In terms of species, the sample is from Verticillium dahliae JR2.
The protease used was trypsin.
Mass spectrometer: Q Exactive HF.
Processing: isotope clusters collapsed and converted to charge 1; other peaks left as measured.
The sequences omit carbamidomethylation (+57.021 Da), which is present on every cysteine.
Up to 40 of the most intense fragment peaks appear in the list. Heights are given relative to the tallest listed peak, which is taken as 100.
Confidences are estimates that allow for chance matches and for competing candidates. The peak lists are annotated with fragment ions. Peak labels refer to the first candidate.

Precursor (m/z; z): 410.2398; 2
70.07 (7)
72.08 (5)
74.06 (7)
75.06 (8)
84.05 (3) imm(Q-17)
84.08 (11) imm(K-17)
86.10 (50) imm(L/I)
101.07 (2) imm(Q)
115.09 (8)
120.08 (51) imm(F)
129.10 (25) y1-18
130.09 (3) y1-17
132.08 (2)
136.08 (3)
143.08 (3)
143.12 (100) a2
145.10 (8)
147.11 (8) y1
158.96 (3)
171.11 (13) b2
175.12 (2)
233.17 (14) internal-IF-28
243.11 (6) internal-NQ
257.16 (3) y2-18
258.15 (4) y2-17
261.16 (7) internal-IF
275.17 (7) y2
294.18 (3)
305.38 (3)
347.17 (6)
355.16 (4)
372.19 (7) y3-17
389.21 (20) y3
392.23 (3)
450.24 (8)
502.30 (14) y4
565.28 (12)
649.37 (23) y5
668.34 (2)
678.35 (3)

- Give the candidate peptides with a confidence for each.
  GIFLNQK (0.99)